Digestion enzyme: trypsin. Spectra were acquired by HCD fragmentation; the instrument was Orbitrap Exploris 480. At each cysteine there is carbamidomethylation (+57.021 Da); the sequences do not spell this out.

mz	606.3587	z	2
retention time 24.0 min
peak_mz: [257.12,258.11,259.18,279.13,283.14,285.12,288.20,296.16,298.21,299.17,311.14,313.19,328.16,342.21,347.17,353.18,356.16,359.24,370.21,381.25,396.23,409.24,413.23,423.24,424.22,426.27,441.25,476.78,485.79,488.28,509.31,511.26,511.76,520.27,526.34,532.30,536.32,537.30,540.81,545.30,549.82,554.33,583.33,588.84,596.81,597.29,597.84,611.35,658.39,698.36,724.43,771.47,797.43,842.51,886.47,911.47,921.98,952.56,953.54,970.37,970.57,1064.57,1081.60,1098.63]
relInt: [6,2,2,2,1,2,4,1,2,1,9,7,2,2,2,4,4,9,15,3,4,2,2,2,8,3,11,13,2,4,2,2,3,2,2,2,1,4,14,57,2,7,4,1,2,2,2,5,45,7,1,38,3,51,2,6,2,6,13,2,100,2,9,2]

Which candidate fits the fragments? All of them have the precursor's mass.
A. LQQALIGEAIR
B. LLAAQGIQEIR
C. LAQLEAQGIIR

LQQALIGEAIR, candidate A. The b and y ion matches total 15 for A, 7 for B and 5 for C.

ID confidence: secure, 99%
Ion assignments: {"257.12": "internal-QQ", "258.11": "internal-GEA", "288.20": "y2", "298.21": "internal-ALI", "313.19": "internal-QAL", "328.16": "internal-QQA", "342.21": "a3", "353.18": "b3-NH3", "359.24": "y3", "370.21": "b3", "423.24": "b4-H2O", "424.22": "b4-NH3", "426.27": "internal-QALI", "441.25": "b4", "476.78": "y9-H2O(2+)", "485.79": "y9(2+)", "488.28": "y4", "526.34": "a5", "536.32": "b5-H2O", "537.30": "b5-NH3", "540.81": "y10-H2O(2+)", "545.30": "y5", "549.82": "y10(2+)", "554.33": "b5", "597.84": "parent-NH3(2+)", "658.39": "y6", "724.43": "b7", "771.47": "y7", "842.51": "y8", "952.56": "y9-H2O", "953.54": "y9-NH3", "970.57": "y9", "1081.60": "y10-NH3", "1098.63": "y10"}